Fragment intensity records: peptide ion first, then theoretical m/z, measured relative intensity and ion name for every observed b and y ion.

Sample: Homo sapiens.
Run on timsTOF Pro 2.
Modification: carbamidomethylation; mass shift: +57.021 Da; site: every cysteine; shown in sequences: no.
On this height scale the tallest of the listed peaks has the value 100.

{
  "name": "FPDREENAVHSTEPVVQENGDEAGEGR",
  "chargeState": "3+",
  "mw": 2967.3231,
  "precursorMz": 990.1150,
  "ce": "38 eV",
  "mz": [598.278, 618.284, 641.794, 756.839, 774.342, 904.375, 1033.418, 1118.517, 1161.477, 1456.666],
  "intensity": [44, 100, 68, 55, 51, 23, 37, 48, 33, 79],
  "ann": ["b10(2+)", "y6", "b11(2+)", "b13(2+)", "b6", "y9", "y10", "b20(2+)", "y11", "y14"]
}

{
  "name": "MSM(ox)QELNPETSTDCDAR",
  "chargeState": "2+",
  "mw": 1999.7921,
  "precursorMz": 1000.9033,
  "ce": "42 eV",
  "mz": [366.115, 494.174, 623.216, 636.241, 736.300, 824.320, 850.343, 925.368, 1151.463, 1265.506],
  "intensity": [88, 73, 99, 98, 88, 56, 100, 98, 58, 83],
  "ann": ["b3", "b4", "b5", "y5", "b6", "y7", "b7", "y8", "y10", "y11"]
}

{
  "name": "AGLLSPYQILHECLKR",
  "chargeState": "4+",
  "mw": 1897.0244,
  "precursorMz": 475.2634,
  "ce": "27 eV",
  "mz": [303.214, 421.719, 442.266, 534.803, 576.329, 680.364, 702.382, 705.371, 728.890, 830.441, 842.430, 955.514],
  "intensity": [59, 81, 41, 74, 100, 64, 32, 49, 91, 25, 96, 10],
  "ann": ["y2", "y6(2+)", "b5", "y8(2+)", "y4", "y10(2+)", "b7", "y5", "y11(2+)", "b8", "y6", "y7"]
}

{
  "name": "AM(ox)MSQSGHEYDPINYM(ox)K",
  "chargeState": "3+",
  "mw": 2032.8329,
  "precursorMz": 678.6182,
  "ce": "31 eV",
  "mz": [294.148, 350.120, 391.199, 437.152, 457.212, 488.187, 530.244, 565.211, 571.254, 627.232, 652.243, 663.295, 675.758, 684.339, 691.806, 735.322, 781.391, 799.351, 842.867, 870.853, 896.418, 908.387, 975.366, 1059.482, 1188.524],
  "intensity": [23, 60, 100, 51, 39, 30, 80, 30, 72, 92, 5, 66, 68, 36, 55, 75, 48, 67, 48, 77, 46, 57, 28, 55, 37],
  "ann": ["y2", "b3", "y6(2+)", "b4", "y3", "b9(2+)", "y8(2+)", "b5", "y4", "b11(2+)", "b6", "y10(2+)", "b12(2+)", "y5", "y11(2+)", "y12(2+)", "y6", "y13(2+)", "y14(2+)", "b15(2+)", "y7", "y15(2+)", "b9", "y8", "y9"]
}

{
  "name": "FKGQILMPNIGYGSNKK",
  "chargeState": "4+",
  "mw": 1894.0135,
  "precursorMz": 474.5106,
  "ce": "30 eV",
  "mz": [377.198, 461.251, 476.283, 533.304, 539.288, 574.335, 687.419, 696.367, 753.389, 818.459, 866.473, 980.516],
  "intensity": [47, 30, 24, 68, 43, 69, 44, 100, 54, 62, 37, 25],
  "ann": ["y7(2+)", "b4", "y4", "y5", "y10(2+)", "b5", "b6", "y6", "y7", "b7", "y8", "y9"]
}

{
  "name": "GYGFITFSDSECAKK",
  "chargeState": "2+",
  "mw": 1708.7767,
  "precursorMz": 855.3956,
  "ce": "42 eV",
  "mz": [278.114, 346.245, 425.182, 506.276, 538.266, 635.318, 639.314, 722.350, 786.382, 837.377, 924.409, 988.441, 1071.478, 1172.525, 1285.609, 1432.678],
  "intensity": [100, 37, 81, 35, 46, 31, 18, 27, 48, 29, 77, 19, 42, 26, 29, 33],
  "ann": ["b3", "y3", "b4", "y4", "b5", "y5", "b6", "y6", "b7", "y7", "y8", "b9", "y9", "y10", "y11", "y12"]
}

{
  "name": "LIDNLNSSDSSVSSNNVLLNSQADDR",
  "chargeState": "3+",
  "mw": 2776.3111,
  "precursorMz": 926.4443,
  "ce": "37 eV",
  "mz": [290.146, 405.173, 456.245, 476.210, 516.259, 565.794, 569.329, 604.269, 679.837, 683.372, 691.301, 723.353, 766.869, 770.404, 805.344, 857.436, 859.919, 903.435, 918.428, 972.463, 1004.464, 1031.512, 1047.980, 1105.002, 1130.580, 1146.527, 1244.623, 1245.596],
  "intensity": [3, 50, 67, 22, 36, 44, 39, 33, 13, 52, 26, 57, 46, 26, 100, 29, 46, 31, 30, 51, 51, 87, 33, 45, 16, 23, 19, 25],
  "ann": ["y2", "y3", "b4", "y4", "y9(2+)", "y10(2+)", "b5", "y5", "y12(2+)", "b6", "y6", "y13(2+)", "y14(2+)", "b7", "y7", "b8", "y16(2+)", "y17(2+)", "y8", "b9", "y19(2+)", "y9", "y20(2+)", "y21(2+)", "y10", "b11", "y11", "b12"]
}

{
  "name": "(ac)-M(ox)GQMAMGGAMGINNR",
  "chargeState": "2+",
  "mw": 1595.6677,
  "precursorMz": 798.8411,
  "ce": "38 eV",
  "mz": [289.162, 403.205, 573.310, 704.351, 775.388, 832.409, 889.431, 1020.471, 1091.508],
  "intensity": [100, 50, 55, 40, 52, 49, 78, 62, 41],
  "ann": ["y2", "y3", "y5", "y6", "y7", "y8", "y9", "y10", "y11"]
}

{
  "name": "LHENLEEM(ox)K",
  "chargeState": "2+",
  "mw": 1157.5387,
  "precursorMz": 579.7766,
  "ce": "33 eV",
  "mz": [494.236, 607.320, 665.317, 736.362, 779.360, 865.405, 908.403],
  "intensity": [85, 62, 100, 63, 54, 63, 61],
  "ann": ["b4", "b5", "y5", "b6", "y6", "b7", "y7"]
}

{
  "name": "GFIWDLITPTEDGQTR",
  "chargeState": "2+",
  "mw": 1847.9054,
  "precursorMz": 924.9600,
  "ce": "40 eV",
  "mz": [318.181, 461.247, 576.274, 619.287, 732.372, 806.364, 845.456, 903.417, 946.503, 1004.464, 1117.548, 1230.632, 1345.659],
  "intensity": [73, 57, 24, 75, 4, 39, 35, 68, 44, 100, 44, 32, 57],
  "ann": ["b3", "y4", "y5", "b5", "b6", "y7", "b7", "y8", "b8", "y9", "y10", "y11", "y12"]
}